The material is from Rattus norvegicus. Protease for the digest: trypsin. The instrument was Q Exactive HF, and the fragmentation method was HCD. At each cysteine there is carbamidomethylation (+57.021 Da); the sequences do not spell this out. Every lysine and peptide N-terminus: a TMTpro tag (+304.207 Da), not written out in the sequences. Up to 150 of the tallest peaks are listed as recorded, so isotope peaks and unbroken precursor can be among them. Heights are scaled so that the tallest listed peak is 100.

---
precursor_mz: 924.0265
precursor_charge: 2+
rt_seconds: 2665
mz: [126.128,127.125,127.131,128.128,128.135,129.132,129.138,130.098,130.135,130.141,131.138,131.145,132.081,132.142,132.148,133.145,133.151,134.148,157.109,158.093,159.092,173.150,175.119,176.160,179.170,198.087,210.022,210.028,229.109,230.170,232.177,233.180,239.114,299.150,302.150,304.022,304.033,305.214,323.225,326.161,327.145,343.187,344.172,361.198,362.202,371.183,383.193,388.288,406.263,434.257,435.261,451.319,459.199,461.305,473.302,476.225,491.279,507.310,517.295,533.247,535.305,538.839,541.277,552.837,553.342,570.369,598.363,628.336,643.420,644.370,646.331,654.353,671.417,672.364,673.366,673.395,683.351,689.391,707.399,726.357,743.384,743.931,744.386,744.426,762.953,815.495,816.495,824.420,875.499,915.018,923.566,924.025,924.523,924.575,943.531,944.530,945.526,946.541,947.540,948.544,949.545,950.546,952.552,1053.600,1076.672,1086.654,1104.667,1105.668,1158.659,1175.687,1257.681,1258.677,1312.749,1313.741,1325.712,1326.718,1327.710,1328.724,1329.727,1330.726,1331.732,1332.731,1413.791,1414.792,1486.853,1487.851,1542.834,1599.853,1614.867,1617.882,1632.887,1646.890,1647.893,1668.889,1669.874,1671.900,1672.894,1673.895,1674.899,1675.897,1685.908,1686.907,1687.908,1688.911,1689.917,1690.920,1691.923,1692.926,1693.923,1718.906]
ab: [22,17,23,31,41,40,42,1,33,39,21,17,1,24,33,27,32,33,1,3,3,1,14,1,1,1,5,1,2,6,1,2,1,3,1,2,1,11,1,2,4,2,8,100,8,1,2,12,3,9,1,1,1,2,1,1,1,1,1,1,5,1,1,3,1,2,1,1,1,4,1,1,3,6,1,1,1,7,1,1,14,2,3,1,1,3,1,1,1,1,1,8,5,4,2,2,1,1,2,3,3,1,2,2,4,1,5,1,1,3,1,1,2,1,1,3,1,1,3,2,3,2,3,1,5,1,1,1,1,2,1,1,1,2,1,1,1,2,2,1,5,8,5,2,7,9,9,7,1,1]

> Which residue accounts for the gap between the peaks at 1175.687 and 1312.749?
The step is 137.062; histidine (H) has residue mass 137.059 and matches it.

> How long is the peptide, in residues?
10 residues.

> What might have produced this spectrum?
ETHKPLGDWR
Confidence: 0.99
Also possible: none

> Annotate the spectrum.
- reporter ion, 126.128
- reporter ion, 127.125
- reporter ion, 127.131
- reporter ion, 128.128
- reporter ion, 128.135
- reporter ion, 129.132
- reporter ion, 129.138
- reporter ion, 130.135
- reporter ion, 130.141
- reporter ion, 131.138
- reporter ion, 131.145
- reporter ion, 132.142
- reporter ion, 132.148
- reporter ion, 133.145
- reporter ion, 133.151
- reporter ion, 134.148
- y1-H2O, 157.109
- y1-NH3, 158.093
- imm W, 159.092
- y1, 175.119
- int TH, 239.114
- cleaved tag, 305.214
- y2-H2O, 343.187
- y2-NH3, 344.172
- y2, 361.198
- y2 13C, 362.202
- int PLGD, 383.193
- a1, 406.263
- b1, 434.257
- b1 13C, 435.261
- y3-NH3, 459.199
- y3, 476.225
- a2, 507.310
- b2-H2O, 517.295
- y4, 533.247
- b2, 535.305
- int HK, 570.369
- a3, 644.370
- y5, 646.331
- b3-H2O, 654.353
- int THK, 671.417
- b3, 672.364
- b3 13C, 673.366
- y9 2+, 707.399
- y6-NH3, 726.357
- y6, 743.384
- b8 2+, 743.931
- y6 13C, 744.386
- b8 2+ 13C, 744.426
- p-H2O 2+, 915.018
- p 2+, 924.025
- p 2+ 13C, 924.523
- a4, 1076.672
- b4-H2O, 1086.654
- b4, 1104.667
- b4 13C, 1105.668
- y7-NH3, 1158.659
- y7, 1175.687
- y8, 1312.749
- y8 13C, 1313.741
- y9, 1413.791
- y9 13C, 1414.792
- b8, 1486.853
- b8 13C, 1487.851

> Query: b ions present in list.
b1, b2, b3, b4 and b8.

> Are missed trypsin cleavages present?
None.